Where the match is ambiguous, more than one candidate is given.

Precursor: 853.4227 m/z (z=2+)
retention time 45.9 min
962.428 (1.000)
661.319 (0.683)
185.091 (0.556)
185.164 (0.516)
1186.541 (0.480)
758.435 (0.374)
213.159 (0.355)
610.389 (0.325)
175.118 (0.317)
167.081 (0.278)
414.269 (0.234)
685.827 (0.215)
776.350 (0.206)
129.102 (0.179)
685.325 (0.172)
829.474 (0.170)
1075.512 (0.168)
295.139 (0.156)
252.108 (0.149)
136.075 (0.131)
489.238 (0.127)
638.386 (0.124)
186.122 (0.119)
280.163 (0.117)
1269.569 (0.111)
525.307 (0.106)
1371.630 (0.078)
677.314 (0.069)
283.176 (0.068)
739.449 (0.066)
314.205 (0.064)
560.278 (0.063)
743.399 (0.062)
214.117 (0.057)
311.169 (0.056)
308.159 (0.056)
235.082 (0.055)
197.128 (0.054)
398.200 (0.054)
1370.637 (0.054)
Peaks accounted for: 175.118 y1 +R; 489.238 y4 +GQE; 560.278 y5 +A; 661.319 y6 +T; 776.350 y7 +D; 962.428 y8 +W; 1075.512 y9 +I; 1186.541 y10-17; 314.205 VTL internal
Candidate: (ac)-FVTLQIWDTAGQER
Estimated probability: 90%
Could also be: none
Mods: acetylation on the N-terminus
Chemical formula: C77H116N20O24
Mass error: -9.5 ppm

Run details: The specimen is from Homo sapiens. The study searches for proteins that interact with the NADPH oxidase NOX4, which sits in the endoplasmic reticulum. HEK293 cells with and without stable NOX4 overexpression were SILAC-labelled, NOX4 was immunoprecipitated, and heavy and light precipitates were combined. Five experiments were run with forward and reverse label swaps, each gel lane cut into 8 slices. The sample was digested using trypsin. Fragmentation type: HCD.